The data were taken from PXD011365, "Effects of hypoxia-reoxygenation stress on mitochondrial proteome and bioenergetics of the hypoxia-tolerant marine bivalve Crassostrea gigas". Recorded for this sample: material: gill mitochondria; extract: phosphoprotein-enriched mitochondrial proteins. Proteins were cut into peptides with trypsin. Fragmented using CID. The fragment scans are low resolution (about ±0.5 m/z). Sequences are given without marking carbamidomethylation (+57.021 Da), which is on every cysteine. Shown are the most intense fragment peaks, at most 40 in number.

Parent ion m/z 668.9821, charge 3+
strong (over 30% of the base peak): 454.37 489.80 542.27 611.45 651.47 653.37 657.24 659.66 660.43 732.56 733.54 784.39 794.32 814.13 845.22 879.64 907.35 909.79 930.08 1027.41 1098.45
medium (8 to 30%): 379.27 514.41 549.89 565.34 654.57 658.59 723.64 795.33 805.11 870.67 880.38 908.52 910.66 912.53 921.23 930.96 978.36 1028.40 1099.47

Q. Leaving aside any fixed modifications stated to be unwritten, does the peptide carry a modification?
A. No, none to report.

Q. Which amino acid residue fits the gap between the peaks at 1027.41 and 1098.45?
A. Measured gap 71.04 versus residue mass 71.04: a match to alanine (A).

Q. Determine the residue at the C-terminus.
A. Lysine, K.

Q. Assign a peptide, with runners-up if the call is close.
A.
1. HQDALNDLADQLEYMTK (confident)

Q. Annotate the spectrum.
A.
mz,ion
379.27,y3
454.37,b8^2
489.80,b9^2
514.41,y8^2
542.27,y4
549.89,y9^2
565.34,b5
611.45,b11^2
732.56,b13^2
784.39,y6
794.32,b7
795.33,b7 M+1
814.13,b14^2
870.67,y15^2 or b15-H2O^2
879.64,b15^2
907.35,b8
908.52,b8 M+1
912.53,y7
930.08,b16^2
978.36,b9
1027.41,y8
1028.40,y8 M+1
1098.45,y9
1099.47,y9 M+1